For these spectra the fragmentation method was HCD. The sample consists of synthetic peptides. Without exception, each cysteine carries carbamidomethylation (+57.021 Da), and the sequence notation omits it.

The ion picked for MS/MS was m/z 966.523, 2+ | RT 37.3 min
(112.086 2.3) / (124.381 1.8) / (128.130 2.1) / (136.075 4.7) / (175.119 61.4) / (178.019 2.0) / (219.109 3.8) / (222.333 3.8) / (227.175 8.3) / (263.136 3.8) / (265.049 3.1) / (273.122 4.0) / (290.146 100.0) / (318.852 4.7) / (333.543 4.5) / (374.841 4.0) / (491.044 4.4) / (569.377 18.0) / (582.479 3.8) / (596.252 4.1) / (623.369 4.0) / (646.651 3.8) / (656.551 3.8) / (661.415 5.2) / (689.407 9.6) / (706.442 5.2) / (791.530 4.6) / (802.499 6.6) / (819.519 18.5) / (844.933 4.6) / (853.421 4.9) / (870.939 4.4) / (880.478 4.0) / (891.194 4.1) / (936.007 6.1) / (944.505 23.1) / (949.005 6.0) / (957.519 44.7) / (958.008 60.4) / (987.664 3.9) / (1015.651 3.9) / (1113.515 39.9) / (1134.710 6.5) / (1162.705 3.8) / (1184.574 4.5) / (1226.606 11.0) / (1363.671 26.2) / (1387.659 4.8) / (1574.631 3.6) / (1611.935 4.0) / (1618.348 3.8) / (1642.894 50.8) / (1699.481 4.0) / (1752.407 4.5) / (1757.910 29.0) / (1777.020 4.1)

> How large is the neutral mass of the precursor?
1931.031 Da, which is the difference m/z − 1.00728 multiplied by 2.

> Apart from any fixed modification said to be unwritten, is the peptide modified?
The answer is no.

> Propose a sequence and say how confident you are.
LLVSRHLPVFTYTDDR
Estimated probability: 99%

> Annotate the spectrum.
[(112.09, "imm(R-NH3)"), (136.08, "imm(Y)"), (175.12, "y1"), (227.18, "b2"), (273.12, "y2-NH3"), (290.15, "y2"), (569.38, "b5"), (623.37, "b11-H2O²⁺"), (689.41, "b6-NH3"), (706.44, "b6"), (791.53, "a7"), (802.50, "b7-NH3"), (819.52, "b7"), (844.93, "y14-NH3²⁺"), (853.42, "y14²⁺"), (870.94, "b15-NH3²⁺"), (957.52, "p-H2O²⁺"), (958.01, "p-NH3²⁺"), (1015.65, "b9"), (1113.52, "y9"), (1134.71, "a10"), (1162.71, "b10"), (1226.61, "y10"), (1363.67, "y11"), (1642.89, "b14"), (1757.91, "b15")]